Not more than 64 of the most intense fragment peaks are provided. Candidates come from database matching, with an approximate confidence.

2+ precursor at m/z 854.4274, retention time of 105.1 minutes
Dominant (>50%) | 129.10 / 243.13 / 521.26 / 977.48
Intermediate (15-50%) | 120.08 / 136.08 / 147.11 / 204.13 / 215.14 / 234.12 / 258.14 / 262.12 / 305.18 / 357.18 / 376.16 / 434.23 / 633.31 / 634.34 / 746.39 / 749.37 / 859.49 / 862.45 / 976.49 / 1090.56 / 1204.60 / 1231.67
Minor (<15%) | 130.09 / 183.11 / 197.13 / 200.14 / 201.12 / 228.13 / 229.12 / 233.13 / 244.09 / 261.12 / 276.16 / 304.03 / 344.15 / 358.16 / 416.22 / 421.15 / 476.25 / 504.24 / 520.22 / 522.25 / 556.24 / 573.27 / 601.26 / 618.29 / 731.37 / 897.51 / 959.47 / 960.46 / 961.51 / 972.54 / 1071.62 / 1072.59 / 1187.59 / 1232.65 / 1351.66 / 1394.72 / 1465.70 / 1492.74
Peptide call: IENFNIN(deam)IDISETGK, secure, 99%
Formula: C74H118N18O28 | Error: +2.3 ppm | Matched intensity: 73% | Cleavages seen: 13 of 14 | Protein match: ATP synthase subunit alpha (atpA, A0AAI8MN17) | Residues: 18-32 | Precursor neutral mass: 1706.840 Da | Order not fixed by the main ion series: I1-E2
Fragment ions: 147.11 y1, 204.13 y2, 305.18 y3, 434.23 y4, 521.26 y5, 634.34 y6, 749.37 y7, 862.45 y8, 977.48 y9, 1090.56 y10, 1204.60 y11, 1351.66 y12, 1465.70 y13, 243.13 b2, 357.18 b3, 504.24 b4, 618.29 b5, 731.37 b6, 1187.59 b10, 129.10 y1-H2O, 130.09 y1-NH3, 416.22 y4-H2O, 960.46 y9-NH3, 601.26 b5-NH3, 215.14 a2, 476.25 a4, 183.11 internal IS-H2O, 200.14 internal NI-CO, 201.12 internal IS, 228.13 internal NI, 229.12 internal IN(deam), 234.12 internal NF-CO, 244.09 internal EN, 262.12 internal NF, 344.15 internal N(deam)ID, 376.16 internal NFN, 120.08 imm(F)

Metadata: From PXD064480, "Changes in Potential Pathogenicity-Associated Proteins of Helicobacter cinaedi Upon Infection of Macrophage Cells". Biological source: Helicobacter cinaedi CCUG 18818 = ATCC BAA-847. Enzyme: trypsin. Measurements were performed with Q Exactive HF as the instrument.